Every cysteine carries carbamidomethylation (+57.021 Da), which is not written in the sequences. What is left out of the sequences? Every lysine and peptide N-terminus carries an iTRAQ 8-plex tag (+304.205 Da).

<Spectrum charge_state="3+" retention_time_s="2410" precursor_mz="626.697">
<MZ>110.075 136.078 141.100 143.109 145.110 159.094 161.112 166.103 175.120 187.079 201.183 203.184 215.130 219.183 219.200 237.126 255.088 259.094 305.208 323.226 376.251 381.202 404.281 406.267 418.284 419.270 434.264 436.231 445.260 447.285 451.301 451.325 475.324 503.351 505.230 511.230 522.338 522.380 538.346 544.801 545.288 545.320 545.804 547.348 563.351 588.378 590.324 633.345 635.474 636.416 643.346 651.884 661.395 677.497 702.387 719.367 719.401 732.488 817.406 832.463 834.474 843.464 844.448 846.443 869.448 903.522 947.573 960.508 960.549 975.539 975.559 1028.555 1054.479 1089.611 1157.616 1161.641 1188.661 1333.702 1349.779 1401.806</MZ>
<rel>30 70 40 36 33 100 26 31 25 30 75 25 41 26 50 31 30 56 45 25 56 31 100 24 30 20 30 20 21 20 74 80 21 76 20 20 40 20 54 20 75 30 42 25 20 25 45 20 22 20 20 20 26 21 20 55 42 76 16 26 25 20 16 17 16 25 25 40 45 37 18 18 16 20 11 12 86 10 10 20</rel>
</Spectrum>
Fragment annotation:
imm W: 159.09
b1: 404.28
y1: 451.33
b2: 475.32
y9(2+): 702.39
b4: 719.40
y4: 732.49
b5: 832.46
b6: 960.55
Likeliest peptide: VADEIQWPLAK
How sure: 95%
Modified residues: only the fixed ones | Molecular formula: C73[13C]14H140N20[15N]2O23 | Intensity explained: 19% | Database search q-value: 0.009 | Protein: Senescence domain-containing protein (Ahy_Scaffold1g107119, A0A444WUM3) | Protein positions: 125-135 | Measured neutral mass: 1877.069 Da | Residues whose order the peaks leave open: D3-E4, P8-A10

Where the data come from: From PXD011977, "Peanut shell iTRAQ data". The sample comes from Arachis hypogaea. Sample details: run type: fraction series; material: shell; extract: high-pH reversed-phase peptide fraction; itraq channels: mixed treatment conditions. For digestion, trypsin was used. What were the spectra measured on? TripleTOF 5600.